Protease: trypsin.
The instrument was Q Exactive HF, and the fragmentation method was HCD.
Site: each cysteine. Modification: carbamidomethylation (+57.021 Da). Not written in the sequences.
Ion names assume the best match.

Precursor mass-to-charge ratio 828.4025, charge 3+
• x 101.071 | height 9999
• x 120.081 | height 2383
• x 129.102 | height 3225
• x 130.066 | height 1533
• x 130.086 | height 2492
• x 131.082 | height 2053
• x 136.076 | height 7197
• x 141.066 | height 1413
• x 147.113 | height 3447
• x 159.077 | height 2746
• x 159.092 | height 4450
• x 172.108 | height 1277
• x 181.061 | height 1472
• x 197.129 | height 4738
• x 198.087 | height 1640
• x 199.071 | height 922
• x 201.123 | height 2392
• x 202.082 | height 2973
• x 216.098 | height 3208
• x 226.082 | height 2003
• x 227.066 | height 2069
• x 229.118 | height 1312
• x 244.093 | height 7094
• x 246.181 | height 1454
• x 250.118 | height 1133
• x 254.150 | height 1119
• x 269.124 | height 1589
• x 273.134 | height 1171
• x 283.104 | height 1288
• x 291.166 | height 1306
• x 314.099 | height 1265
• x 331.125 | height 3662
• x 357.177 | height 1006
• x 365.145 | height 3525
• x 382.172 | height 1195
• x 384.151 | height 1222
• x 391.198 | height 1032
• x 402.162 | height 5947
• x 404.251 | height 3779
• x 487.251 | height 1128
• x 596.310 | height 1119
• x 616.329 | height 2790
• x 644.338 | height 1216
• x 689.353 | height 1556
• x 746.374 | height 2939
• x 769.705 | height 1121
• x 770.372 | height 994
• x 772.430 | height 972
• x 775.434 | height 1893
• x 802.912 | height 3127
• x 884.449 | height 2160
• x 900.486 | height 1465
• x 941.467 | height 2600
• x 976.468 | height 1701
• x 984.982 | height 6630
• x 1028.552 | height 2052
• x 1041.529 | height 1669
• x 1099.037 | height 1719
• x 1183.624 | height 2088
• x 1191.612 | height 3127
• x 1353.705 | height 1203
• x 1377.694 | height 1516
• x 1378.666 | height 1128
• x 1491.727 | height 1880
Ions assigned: no assignments
First choice: unknown